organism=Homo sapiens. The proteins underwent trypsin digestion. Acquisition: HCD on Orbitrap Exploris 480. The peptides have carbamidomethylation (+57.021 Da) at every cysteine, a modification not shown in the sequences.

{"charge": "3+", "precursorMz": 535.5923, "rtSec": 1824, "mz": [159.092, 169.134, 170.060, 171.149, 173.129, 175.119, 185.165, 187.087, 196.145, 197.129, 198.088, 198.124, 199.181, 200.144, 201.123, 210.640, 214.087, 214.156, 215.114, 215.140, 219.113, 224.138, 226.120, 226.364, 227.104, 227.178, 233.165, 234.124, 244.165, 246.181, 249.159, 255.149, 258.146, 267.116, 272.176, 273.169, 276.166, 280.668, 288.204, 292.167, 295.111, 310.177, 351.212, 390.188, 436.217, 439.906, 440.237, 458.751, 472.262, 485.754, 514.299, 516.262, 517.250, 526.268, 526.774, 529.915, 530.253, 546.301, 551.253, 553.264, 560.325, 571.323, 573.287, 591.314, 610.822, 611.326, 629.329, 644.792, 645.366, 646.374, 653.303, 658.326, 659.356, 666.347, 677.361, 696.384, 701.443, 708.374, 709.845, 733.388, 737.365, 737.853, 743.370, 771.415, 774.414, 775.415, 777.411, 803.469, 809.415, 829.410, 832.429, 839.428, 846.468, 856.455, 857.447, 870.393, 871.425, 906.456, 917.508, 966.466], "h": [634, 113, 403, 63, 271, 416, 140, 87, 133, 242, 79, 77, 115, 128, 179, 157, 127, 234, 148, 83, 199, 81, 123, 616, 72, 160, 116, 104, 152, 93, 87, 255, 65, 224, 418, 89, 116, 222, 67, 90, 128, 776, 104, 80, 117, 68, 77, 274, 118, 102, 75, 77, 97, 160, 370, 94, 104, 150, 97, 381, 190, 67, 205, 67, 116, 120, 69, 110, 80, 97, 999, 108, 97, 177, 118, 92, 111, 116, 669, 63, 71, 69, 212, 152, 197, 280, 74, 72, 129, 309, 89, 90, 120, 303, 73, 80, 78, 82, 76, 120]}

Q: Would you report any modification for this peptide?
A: No, none.

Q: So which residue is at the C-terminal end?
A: Arginine, symbol R.

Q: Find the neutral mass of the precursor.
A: M = (m/z − 1.00728) × 3 = 1603.755 Da.

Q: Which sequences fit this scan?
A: WLCNDQIDAGTRR
Confidence: 99%

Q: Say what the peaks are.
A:
ion	m/z
W immonium	159.092
y1	175.119
a2	272.176
y5++	280.668
y8++	458.751
y4-NH3	472.262
y9++	516.262
precursor-NH3+++	529.915
precursor-NH3+++ M+1	530.253
y5	560.325
y10++	573.287
y11-NH3++	644.792
y11++	653.303
y6-NH3	658.326
y12++	709.845
y7-NH3	771.415

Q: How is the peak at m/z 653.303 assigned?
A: The ion at m/z 653.303 is y11++, corresponding to the last 11 residues (CNDQIDAGTRR), charge 2+.

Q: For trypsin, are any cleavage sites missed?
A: 1 left uncut: after R12.

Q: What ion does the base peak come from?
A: For m/z 653.303, the assignment is y11++: the last 11 residues (CNDQIDAGTRR), charge 2+.